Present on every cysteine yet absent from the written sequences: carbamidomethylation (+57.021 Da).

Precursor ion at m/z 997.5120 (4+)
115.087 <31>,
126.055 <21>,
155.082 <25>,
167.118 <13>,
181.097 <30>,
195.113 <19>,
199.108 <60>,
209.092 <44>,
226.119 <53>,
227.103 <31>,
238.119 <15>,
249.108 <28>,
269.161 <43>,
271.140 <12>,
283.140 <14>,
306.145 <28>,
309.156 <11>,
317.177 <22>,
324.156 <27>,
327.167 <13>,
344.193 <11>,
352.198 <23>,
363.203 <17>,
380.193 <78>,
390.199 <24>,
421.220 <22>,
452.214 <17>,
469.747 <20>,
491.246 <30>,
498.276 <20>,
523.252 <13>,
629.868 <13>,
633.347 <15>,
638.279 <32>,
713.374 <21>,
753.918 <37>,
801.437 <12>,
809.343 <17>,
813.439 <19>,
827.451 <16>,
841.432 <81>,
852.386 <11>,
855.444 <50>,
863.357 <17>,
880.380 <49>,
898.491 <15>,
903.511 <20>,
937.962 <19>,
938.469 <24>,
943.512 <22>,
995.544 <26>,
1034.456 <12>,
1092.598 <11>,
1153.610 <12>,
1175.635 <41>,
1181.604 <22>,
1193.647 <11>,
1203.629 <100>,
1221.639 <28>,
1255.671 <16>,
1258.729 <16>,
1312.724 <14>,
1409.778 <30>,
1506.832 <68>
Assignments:
b12-H2O: 1203.629
b8-H2O: 841.432
internal PGPQ: 380.193
y13: 1506.832
a2: 199.108
internal QP: 226.119
b2-H2O: 209.092
y13++: 753.918
internal PPEQAD: 638.279
b2: 227.103
y4: 491.246
y12: 1409.778
b12: 1221.639
b3-H2O: 306.145
b3: 324.156
internal PG: 155.082
y17++: 943.512
b8-H2O++: 421.220
b7-H2O: 713.374
b9-H2O++: 469.747
internal PP: 195.113
internal PPEQ: 452.214
internal PPPA: 363.203
internal PPPGRQ: 633.347
internal NAP: 283.140
y11: 1312.724
internal PP-CO: 167.118
internal PPEQA: 523.252
a12: 1193.647
ID: EPPPPGRQPPPAPPEQADGNAPGPQPPPVRIQDIKTEN selected as M+1, 60%
Measured neutral mass: 3986.019 Da (M+1 peak)

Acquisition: The biological material was derived from Homo sapiens. The sample: material: cells; method: Q Exactive LC-MS/MS. Fragmentation by HCD.